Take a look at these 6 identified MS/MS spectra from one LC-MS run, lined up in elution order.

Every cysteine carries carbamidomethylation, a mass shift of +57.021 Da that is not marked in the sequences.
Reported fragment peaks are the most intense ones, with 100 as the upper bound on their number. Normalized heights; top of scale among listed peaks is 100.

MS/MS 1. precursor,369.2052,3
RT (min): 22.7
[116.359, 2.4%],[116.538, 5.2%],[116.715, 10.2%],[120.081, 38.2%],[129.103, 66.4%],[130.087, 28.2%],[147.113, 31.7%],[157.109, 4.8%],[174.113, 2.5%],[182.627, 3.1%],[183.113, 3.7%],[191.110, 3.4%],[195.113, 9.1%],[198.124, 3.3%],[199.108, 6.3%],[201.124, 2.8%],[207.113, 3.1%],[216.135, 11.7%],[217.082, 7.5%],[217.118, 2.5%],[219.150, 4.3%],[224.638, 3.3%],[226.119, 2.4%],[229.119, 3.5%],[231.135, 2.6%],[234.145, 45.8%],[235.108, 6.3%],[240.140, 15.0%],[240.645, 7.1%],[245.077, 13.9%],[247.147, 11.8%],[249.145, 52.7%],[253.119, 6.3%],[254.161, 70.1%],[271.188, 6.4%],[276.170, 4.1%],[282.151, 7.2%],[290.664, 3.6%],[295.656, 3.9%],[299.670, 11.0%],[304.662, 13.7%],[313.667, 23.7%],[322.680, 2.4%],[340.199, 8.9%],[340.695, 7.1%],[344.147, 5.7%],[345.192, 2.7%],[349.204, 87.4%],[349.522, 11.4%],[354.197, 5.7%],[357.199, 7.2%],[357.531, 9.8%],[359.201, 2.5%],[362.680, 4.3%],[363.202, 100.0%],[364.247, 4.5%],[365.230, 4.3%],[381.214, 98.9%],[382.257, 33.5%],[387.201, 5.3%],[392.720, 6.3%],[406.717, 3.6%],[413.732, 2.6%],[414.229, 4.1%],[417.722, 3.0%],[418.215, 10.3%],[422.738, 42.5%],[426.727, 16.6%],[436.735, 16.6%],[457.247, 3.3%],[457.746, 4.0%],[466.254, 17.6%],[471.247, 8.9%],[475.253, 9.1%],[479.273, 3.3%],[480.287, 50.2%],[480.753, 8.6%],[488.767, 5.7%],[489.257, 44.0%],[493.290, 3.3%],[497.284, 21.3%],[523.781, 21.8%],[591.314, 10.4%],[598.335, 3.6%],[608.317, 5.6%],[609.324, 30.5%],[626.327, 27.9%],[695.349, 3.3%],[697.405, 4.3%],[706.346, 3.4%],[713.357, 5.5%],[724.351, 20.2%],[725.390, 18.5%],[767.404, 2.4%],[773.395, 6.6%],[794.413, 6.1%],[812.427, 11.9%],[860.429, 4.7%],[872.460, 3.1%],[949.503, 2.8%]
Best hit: RPKDEVFSK [very high, 99%]
What each peak is:
147.113,y1+
234.145,y2+
381.214,y3+
191.110,y3++
480.287,y4+
240.645,y4++
609.324,y5+
724.351,y6+
362.680,y6++
426.727,y7++
949.503,y8+
475.253,y8++
254.161,b2+
382.257,b3+
497.284,b4+
249.145,b4++
626.327,b5+
313.667,b5++
725.390,b6+
363.202,b6++
872.460,b7+
436.735,b7++
129.103,y1-H2O+
130.087,y1-NH3+
216.135,y2-H2O+
217.118,y2-NH3+
591.314,y5-H2O+
706.346,y6-H2O+
417.722,y7-H2O++
418.215,y7-NH3++
364.247,b3-H2O+
365.230,b3-NH3+
182.627,b3-H2O++
479.273,b4-H2O+
240.140,b4-H2O++
608.317,b5-H2O+
304.662,b5-H2O++
354.197,b6-H2O++
471.247,b8-H2O++
598.335,a5+
697.405,a6+
201.124,internal EV-CO
207.113,internal FS-CO
217.082,internal DE-CO
229.119,internal EV
235.108,internal FS
245.077,internal DE
344.147,internal DEV
120.081,imm. F

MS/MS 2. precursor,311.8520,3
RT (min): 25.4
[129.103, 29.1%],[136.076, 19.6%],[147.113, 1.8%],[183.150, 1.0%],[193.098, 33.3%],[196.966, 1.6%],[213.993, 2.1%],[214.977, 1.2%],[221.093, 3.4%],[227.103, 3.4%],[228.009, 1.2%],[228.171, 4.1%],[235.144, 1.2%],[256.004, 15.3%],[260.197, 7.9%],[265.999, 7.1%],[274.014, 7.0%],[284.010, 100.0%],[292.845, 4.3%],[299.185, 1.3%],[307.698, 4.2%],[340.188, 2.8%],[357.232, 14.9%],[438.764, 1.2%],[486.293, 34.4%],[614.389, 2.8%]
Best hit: GYVKPQ(+0.98)IK [very high, 99%]
What each peak is:
147.113,y1+
260.197,y2+
486.293,y4+
614.389,y5+
307.698,y5++
357.232,y6++
438.764,y7++
292.845,y7+++
221.093,b2+
129.103,y1-H2O+
299.185,y5-NH3++
193.098,a2+
227.103,internal PQ(+0.98)
228.171,internal VK
340.188,internal PQ(+0.98)I
136.076,imm. Y

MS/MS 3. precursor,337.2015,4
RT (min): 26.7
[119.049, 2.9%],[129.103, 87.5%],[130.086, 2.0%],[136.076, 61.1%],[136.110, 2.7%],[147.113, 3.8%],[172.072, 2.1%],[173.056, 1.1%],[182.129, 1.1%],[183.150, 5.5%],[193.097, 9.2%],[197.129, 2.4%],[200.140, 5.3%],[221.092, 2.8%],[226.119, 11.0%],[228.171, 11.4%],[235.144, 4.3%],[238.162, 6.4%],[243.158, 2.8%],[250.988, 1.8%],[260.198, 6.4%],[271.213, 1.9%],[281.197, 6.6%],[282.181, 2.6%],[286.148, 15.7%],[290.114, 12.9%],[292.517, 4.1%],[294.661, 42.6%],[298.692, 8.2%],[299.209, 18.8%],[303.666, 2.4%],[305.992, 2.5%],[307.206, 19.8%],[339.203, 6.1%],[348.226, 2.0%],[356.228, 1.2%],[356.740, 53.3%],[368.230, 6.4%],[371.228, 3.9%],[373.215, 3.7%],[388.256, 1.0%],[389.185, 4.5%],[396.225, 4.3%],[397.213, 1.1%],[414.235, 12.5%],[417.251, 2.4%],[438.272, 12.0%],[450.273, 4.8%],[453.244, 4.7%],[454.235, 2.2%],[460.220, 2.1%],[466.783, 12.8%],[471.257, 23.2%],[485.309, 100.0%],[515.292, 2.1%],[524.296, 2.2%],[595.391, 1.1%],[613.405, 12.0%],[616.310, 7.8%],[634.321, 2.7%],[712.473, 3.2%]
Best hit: KAVDGYVKPQIK [very high, 99%]
What each peak is:
147.113,y1+
260.198,y2+
388.256,y3+
485.309,y4+
243.158,y4++
613.405,y5+
307.206,y5++
712.473,y6+
356.740,y6++
238.162,y6+++
438.272,y7++
292.517,y7+++
466.783,y8++
524.296,y9++
200.140,b2+
299.209,b3+
414.235,b4+
471.257,b5+
634.321,b6+
129.103,y1-H2O+
130.086,y1-NH3+
371.228,y3-NH3+
298.692,y5-NH3++
348.226,y6-NH3++
515.292,y9-H2O++
182.129,b2-H2O+
281.197,b3-H2O+
282.181,b3-NH3+
396.225,b4-H2O+
397.213,b4-NH3+
453.244,b5-H2O+
454.235,b5-NH3+
616.310,b6-H2O+
271.213,a3+
173.056,internal DG
193.097,internal GY-CO
221.092,internal GY
226.119,internal PQ
228.171,internal VK
339.203,internal PQI
136.076,imm. Y

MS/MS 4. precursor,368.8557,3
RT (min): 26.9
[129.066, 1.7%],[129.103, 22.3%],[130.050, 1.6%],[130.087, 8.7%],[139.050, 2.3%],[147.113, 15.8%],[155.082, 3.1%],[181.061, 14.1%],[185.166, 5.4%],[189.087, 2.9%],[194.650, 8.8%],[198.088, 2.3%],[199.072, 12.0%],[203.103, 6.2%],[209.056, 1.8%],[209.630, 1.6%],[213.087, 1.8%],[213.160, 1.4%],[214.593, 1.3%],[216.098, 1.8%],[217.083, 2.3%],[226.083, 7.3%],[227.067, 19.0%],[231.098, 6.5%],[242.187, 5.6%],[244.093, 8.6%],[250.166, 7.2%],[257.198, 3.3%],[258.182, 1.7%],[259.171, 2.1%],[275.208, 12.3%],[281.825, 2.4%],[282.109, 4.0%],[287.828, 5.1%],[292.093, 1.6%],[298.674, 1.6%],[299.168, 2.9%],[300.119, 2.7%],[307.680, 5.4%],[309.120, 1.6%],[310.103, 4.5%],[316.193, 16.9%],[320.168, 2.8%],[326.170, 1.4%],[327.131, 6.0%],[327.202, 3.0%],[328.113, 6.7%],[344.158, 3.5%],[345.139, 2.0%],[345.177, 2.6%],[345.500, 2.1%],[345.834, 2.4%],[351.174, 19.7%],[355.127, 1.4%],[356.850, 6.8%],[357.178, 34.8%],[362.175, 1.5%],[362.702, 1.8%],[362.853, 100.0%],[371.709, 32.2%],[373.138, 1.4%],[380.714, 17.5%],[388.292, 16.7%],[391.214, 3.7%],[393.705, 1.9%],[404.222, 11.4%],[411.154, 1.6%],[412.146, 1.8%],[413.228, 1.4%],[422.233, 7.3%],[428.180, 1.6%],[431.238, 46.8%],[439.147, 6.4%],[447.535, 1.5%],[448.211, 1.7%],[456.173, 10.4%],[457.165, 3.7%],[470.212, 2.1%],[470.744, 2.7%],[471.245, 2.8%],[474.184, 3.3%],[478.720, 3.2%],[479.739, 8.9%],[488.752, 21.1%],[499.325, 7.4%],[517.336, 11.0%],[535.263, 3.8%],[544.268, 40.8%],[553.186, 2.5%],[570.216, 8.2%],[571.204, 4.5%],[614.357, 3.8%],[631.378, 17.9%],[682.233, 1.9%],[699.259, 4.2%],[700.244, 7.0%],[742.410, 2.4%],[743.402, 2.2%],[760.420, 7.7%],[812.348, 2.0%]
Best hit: QDTENELKK [very high, 99%]
What each peak is:
147.113,y1+
275.208,y2+
388.292,y3+
194.650,y3++
517.336,y4+
259.171,y4++
631.378,y5+
316.193,y5++
760.420,y6+
380.714,y6++
431.238,y7++
287.828,y7+++
488.752,y8++
326.170,y8+++
244.093,b2+
345.139,b3+
474.184,b4+
129.103,y1-H2O+
130.087,y1-NH3+
257.198,y2-H2O+
258.182,y2-NH3+
499.325,y4-H2O+
250.166,y4-H2O++
614.357,y5-NH3+
307.680,y5-NH3++
742.410,y6-H2O+
743.402,y6-NH3+
371.709,y6-H2O++
422.233,y7-H2O++
226.083,b2-H2O+
227.067,b2-NH3+
327.131,b3-H2O+
328.113,b3-NH3+
456.173,b4-H2O+
570.216,b5-H2O+
571.204,b5-NH3+
699.259,b6-H2O+
700.244,b6-NH3+
812.348,b7-H2O+
216.098,a2+
362.853,precursor-H2O+++
189.087,internal DT-CO
199.072,internal DT-H2O
203.103,internal TE-CO
213.087,internal TE-H2O
217.083,internal DT
231.098,internal TE
242.187,internal LK
355.127,internal ENE-H2O
357.178,internal NEL
373.138,internal ENE

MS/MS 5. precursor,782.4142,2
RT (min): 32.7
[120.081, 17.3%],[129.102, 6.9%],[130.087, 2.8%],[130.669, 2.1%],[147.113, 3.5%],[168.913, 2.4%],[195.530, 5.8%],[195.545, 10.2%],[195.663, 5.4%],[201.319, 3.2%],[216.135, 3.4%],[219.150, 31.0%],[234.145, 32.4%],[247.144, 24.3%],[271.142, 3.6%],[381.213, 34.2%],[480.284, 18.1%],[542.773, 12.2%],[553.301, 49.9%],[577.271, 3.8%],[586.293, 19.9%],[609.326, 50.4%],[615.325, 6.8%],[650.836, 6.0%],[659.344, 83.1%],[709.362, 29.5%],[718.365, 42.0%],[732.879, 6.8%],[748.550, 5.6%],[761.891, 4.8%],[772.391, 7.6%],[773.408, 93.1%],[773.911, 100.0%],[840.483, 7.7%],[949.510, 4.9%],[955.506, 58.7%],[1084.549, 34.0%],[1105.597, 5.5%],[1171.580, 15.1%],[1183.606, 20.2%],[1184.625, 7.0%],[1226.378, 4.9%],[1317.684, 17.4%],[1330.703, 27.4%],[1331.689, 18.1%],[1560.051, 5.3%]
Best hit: VFPDRPKDEVFSK [very high, 99%]
What each peak is:
147.113,y1+
234.145,y2+
381.213,y3+
480.284,y4+
609.326,y5+
949.510,y8+
1105.597,y9+
553.301,y9++
1317.684,y11+
659.344,y11++
732.879,y12++
247.144,b2+
615.325,b5+
840.483,b7+
955.506,b8+
1084.549,b9+
542.773,b9++
1183.606,b10+
1330.703,b11+
709.362,b12++
129.102,y1-H2O+
130.087,y1-NH3+
216.135,y2-H2O+
650.836,y11-NH3++
219.150,a2+
773.408,precursor-H2O++
773.911,precursor-NH3++
120.081,imm. F

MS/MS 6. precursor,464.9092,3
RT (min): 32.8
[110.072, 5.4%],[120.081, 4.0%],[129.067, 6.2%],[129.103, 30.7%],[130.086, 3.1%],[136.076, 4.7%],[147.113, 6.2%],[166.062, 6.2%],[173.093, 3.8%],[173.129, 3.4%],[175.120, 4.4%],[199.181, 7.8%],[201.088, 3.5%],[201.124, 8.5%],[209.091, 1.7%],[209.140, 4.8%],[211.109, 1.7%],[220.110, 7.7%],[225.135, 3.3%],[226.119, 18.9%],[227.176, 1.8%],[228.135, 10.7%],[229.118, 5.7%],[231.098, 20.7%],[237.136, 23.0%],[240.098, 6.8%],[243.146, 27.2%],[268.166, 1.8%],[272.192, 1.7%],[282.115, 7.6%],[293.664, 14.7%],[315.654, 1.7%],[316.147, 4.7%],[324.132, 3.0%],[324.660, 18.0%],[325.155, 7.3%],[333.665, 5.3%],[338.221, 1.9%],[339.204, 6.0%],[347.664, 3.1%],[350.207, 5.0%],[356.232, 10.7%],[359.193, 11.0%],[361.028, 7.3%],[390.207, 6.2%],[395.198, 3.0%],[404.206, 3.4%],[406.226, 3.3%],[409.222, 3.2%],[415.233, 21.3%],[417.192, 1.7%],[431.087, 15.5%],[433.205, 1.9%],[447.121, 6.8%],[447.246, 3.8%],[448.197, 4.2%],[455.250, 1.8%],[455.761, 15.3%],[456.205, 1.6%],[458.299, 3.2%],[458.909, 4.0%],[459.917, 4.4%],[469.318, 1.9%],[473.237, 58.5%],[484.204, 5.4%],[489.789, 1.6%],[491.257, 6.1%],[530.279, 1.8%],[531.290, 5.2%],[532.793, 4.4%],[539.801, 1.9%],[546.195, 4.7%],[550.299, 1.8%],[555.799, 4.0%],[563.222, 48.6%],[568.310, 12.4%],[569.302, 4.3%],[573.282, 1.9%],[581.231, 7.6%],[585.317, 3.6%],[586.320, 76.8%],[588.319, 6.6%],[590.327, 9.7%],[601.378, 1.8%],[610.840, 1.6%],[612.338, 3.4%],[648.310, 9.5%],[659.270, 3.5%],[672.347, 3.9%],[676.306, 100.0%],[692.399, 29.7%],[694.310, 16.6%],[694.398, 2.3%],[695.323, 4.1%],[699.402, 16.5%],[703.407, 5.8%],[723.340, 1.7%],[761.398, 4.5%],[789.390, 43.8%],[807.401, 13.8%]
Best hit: Q(+0.98)QAHDLLINKPD [high, 95%]
What each peak is:
231.098,y2+
359.193,y3+
473.237,y4+
586.320,y5+
293.664,y5++
699.402,y6+
350.207,y6++
532.793,y9++
568.310,y10++
581.231,b5+
694.310,b6+
347.664,b6++
807.401,b7+
404.206,b7++
456.205,y4-NH3+
240.098,b2-H2O+
448.197,b4-H2O+
563.222,b5-H2O+
282.115,b5-H2O++
676.306,b6-H2O+
789.390,b7-H2O+
395.198,b7-H2O++
458.909,precursor-H2O+++
199.181,internal LL-CO
201.124,internal DL-CO
227.176,internal LL
228.135,internal IN
229.118,internal DL
243.146,internal NK
324.132,internal AHD
356.232,internal INK
469.318,internal LINK
110.072,imm. H

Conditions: Sample organism: Homo sapiens. Fragmented by HCD.